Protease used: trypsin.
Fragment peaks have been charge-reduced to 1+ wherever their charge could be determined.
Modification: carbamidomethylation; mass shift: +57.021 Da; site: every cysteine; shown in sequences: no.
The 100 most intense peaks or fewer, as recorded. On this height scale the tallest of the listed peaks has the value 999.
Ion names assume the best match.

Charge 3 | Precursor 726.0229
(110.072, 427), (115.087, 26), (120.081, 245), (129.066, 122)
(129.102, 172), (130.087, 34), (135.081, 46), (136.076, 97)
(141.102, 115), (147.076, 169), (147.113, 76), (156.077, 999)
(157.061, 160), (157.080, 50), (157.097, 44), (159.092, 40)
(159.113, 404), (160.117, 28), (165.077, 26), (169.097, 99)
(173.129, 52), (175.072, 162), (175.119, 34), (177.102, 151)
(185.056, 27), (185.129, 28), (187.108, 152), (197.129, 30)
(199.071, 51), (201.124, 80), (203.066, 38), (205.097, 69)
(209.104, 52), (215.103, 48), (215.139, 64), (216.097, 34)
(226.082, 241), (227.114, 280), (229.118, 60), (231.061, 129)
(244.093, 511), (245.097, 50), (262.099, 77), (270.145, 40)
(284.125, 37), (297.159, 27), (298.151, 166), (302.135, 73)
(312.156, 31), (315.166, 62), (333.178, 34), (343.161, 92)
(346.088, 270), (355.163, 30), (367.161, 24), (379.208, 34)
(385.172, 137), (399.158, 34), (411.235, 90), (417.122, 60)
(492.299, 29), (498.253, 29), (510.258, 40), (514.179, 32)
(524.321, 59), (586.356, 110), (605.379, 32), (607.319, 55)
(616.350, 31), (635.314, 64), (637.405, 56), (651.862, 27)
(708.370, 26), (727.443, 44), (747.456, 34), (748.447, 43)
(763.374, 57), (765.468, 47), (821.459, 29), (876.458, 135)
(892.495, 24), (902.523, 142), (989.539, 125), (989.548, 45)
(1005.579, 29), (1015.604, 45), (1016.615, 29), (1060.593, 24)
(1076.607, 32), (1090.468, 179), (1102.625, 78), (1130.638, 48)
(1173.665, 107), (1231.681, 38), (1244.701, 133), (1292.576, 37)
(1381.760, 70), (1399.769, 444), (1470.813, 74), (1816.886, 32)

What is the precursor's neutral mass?
Computed: 2175.047 Da. Method: (m/z − 1.00728) × 3.

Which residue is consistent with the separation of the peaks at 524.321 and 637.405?
Here the gap is 113.084, a match for leucine or isoleucine (L/I) with its residue mass of 113.084.

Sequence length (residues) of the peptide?
21 residues long.

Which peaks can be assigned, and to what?
156.077 y1 +H, 227.114 y2 +A, 298.151 y3 +A, 411.235 y4 +L, 524.321 y5 +L, 637.405 y6 +L, 765.468 y7 +Q, 902.523 y8 +H, 1015.604 y9 +L, 1130.638 y10 +D, 1231.681 y11 +T, 616.350 y11(2+), 651.862 y12(2+) +A, 1399.769 y13 +P, 1470.813 y14 +A, 175.072 b2 +SS, 209.104 y2-H2O, 1381.760 y13-H2O, 157.061 b2-H2O, 244.093 b3-H2O, 343.161 b4-H2O, 147.076 a2, 141.102 int(AP-CO), 159.113 int(SV-CO), 169.097 int(AP), 185.129 int(LA), 187.108 int(SV), 201.124 int(DL-CO), 203.066 int(DD-CO), 215.103 int(VD), 229.118 int(DL), 231.061 int(DD), 270.145 int(PAT), 284.125 int(DAP), 302.135 int(SVD), 346.088 int(DDD), 355.163 int(DAPA), 379.208 int(LHQ), 385.172 int(PATD), 498.253 int(PATDL), 635.314 int(PATDLH), 110.072 immonium H, 157.080 y1 iso1, 160.117 int(SV-CO) iso1, 245.097 b3-H2O iso1, 1016.615 y9 iso1

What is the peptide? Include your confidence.
SSSVDDDAPATDLHQLLLAAH, near certain

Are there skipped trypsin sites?
Zero missed sites.

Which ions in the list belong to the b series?
b2.

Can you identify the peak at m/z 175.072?
m/z 175.072 = b2; the first 2 residues (SS), charge 1+.

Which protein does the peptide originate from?
Uncharacterized protein LOC118276831 isoform X1 (LOC118276831, A0A9R0E061, Spodoptera frugiperda), residues 1516 to 1536.